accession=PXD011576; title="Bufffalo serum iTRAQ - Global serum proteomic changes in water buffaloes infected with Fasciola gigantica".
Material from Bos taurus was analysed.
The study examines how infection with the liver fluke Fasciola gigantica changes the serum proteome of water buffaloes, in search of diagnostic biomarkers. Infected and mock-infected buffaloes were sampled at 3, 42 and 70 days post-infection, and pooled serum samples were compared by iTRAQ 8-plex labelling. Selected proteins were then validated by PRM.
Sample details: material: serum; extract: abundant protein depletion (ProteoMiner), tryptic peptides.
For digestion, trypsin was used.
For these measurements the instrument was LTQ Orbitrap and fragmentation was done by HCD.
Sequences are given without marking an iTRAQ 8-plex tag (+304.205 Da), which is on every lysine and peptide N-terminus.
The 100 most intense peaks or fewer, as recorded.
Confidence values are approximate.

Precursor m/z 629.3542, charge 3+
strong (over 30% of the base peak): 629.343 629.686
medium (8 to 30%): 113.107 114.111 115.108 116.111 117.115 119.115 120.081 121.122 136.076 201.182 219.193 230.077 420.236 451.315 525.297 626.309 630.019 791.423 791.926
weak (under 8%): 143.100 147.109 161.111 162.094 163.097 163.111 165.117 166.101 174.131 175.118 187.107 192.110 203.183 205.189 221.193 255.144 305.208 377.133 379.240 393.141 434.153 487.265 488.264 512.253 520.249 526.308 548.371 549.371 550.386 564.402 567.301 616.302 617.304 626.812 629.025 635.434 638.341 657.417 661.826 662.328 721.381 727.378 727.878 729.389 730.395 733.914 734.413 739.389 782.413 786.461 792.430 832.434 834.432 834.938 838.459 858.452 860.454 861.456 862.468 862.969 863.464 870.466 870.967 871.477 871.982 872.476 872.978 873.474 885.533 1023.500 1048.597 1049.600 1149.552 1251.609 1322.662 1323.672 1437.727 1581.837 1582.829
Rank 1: DFATVYVEAIK + a sodium ion in place of a proton (+21.982 Da) (site open) 90%
From protein: Apolipoprotein A-I (APOA1, P15497) | Location: 36-46 | Observed mass: 1885.041 Da
Fragment assignments:
113.107  reporter
114.111  reporter
115.108  reporter
116.111  reporter
117.115  reporter
119.115  reporter
121.122  reporter
136.076  imm Y
420.236  b1
451.315  y1
564.402  y2
567.301  b2
635.434  y3
638.341  b3
721.381  b4-H2O
733.914  y10++
734.413  y10++ M+1
739.389  b4
786.461  y4
838.459  b5
885.533  y5
1048.597  y6
1049.600  y6 M+1
1251.609  b8
1322.662  b9
1323.672  b9 M+1